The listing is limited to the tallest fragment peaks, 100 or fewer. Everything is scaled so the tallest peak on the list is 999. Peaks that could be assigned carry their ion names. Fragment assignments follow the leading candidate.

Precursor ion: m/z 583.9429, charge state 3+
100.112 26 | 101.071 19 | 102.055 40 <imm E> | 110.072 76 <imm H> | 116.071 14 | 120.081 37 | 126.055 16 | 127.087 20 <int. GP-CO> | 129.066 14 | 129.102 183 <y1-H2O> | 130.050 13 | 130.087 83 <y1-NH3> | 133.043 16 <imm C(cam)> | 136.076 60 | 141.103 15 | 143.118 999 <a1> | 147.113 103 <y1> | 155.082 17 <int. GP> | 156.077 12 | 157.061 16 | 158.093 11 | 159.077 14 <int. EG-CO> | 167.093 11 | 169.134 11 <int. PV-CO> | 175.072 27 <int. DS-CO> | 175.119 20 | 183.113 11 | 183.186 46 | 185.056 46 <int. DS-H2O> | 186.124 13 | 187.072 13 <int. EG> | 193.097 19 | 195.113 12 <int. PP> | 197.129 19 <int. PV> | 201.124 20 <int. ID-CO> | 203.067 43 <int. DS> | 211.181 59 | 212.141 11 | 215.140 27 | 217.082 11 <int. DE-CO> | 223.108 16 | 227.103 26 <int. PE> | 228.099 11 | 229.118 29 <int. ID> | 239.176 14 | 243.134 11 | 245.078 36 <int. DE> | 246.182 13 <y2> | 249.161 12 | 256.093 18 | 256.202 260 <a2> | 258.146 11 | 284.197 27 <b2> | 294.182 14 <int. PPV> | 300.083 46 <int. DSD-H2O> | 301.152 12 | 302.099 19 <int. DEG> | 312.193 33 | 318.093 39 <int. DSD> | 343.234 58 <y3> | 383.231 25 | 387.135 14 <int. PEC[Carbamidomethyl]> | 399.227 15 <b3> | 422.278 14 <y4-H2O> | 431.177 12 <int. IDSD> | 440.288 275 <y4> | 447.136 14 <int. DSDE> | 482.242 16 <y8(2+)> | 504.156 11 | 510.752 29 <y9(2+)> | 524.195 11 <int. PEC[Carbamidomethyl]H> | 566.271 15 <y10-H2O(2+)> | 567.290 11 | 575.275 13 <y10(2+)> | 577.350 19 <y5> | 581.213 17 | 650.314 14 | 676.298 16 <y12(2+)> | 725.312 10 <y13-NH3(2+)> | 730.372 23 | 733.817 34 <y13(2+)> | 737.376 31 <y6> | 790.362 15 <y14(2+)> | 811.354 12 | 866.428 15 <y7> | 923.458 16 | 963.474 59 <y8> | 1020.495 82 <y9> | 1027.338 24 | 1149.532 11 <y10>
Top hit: [Carbamidomethyl]-IIDSDEGPEC[Carbamidomethyl]HPPVK
Confidence in the match: strong, 85%
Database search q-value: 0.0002
Taxon: Homo sapiens
Measured neutral mass: 1748.807 Da

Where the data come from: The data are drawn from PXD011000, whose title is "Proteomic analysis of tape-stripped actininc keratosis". Species of origin: Homo sapiens. The sample: material: skin stratum corneum (tape strip); clinical group: actinic keratosis lesion. Proteins were proteolysed with trypsin. Acquired on Q Exactive with HCD.